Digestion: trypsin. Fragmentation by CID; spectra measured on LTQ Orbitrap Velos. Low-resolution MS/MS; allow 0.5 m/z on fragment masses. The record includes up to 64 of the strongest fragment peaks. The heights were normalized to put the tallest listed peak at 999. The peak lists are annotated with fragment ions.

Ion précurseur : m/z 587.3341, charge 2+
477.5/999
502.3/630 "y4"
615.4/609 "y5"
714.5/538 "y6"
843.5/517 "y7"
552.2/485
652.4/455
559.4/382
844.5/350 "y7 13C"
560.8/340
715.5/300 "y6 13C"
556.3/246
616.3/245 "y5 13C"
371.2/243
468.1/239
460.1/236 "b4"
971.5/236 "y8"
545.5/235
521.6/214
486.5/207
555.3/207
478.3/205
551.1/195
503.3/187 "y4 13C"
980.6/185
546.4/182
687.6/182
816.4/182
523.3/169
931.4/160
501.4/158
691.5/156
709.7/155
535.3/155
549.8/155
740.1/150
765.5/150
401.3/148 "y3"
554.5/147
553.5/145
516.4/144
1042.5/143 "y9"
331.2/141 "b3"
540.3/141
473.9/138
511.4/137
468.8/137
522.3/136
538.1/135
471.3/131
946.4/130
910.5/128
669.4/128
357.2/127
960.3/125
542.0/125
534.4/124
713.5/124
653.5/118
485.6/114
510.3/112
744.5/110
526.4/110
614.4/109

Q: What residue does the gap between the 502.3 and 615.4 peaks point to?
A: The residue mass of leucine or isoleucine (L/I) is 113.1, which matches the gap of 113.1.

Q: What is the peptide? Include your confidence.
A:
#1 MAQEVLTHLK(+4.03) (prob. 0.99)

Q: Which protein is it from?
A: Exportin-1 (XPO1, O14980), residues 45 to 54.

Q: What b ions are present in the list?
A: b3 and b4.